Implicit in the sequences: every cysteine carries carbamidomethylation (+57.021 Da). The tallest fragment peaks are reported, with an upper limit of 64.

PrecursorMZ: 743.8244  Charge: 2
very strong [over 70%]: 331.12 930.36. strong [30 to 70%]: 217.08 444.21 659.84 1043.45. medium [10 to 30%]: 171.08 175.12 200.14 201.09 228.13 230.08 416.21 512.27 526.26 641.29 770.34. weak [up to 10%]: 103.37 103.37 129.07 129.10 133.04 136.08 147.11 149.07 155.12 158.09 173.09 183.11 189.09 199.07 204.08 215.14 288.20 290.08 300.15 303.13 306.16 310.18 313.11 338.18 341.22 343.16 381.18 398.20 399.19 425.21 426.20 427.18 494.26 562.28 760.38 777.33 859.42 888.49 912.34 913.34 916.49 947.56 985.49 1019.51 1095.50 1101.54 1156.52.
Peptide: TDNLICEDTSYR - very strong, 99%
Modifications: only the fixed ones
Error: -4.3 ppm
Intensity explained: 70%
Bond coverage: 10 of 11
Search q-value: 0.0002
Taxon: Salmo salar
Identified fragments:
Imm-C(cam)	133.04
Imm-Y	136.08
y1-NH3	158.09
y1	175.12
a2	189.09
b2-H2O	199.07
internal NL-CO	200.14
b2	217.08
internal NL	228.13
internal DN	230.08
internal CE	290.08
a3	303.13
b3-H2O	313.11
b3	331.12
y2	338.18
internal NLI	341.22
internal DNL	343.16
a4	416.21
y3	425.21
b4-H2O	426.20
b4-NH3	427.18
b4	444.21
y4	526.26
y5	641.29
y6	770.34
y7-H2O	912.34
y7-NH3	913.34
y7	930.36
y8	1043.45
y9	1156.52

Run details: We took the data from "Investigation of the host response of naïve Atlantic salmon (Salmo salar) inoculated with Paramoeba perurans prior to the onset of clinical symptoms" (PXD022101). The sample was taken from Salmo salar. Serum diluted in Tris/SDS buffer, reduced with DTT, FASP clean-up, iodoacetamide alkylation, trypsin digestion, C18 StageTip desalting; 60 min C18 nanoLC gradient, Q Exactive data-dependent top-12 HCD, label-free. Conditions of this sample: material: blood serum. The proteins underwent trypsin digestion. Acquired on Q Exactive with HCD.